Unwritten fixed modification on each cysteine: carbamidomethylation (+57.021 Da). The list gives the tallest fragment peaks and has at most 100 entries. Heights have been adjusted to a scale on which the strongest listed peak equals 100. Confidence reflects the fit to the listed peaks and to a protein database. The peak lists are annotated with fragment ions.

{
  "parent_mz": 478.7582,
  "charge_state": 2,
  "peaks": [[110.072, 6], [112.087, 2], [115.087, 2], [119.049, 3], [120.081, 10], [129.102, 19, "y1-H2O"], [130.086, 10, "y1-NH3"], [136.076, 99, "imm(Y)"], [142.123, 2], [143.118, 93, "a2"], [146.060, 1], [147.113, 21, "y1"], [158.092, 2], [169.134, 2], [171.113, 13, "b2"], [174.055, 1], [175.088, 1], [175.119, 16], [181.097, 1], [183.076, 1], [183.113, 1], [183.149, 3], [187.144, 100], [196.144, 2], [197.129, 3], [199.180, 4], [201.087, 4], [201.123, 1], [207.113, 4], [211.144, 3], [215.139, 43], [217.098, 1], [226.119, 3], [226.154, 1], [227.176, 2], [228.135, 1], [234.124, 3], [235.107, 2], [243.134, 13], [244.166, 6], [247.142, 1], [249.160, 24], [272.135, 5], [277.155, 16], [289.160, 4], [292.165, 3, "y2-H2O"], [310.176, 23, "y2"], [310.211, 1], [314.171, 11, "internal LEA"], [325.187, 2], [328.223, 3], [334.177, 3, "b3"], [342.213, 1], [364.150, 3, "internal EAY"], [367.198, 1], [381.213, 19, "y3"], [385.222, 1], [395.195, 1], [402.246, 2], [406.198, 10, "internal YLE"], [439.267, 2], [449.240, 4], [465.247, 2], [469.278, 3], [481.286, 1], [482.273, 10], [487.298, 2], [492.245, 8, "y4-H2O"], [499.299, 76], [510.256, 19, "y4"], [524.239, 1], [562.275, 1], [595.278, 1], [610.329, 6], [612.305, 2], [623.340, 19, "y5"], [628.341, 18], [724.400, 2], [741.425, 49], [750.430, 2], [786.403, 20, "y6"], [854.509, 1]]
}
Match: GLYLEAYK (0.99)
Modified residues: none
Chemical formula: C46H69N9O13
Theoretical neutral mass: 955.5015 Da
Mass error: +0.4 ppm
Bonds covered: 6 of 7
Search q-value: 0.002
Measured neutral mass: 955.502 Da
Residues the ladder does not order: G1-L2

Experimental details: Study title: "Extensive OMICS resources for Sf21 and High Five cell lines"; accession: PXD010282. The study's record names Spodoptera frugiperda and Trichoplusia ni. Cleaved with trypsin. Processing: isotope clusters collapsed and converted to charge 1; other peaks left as measured.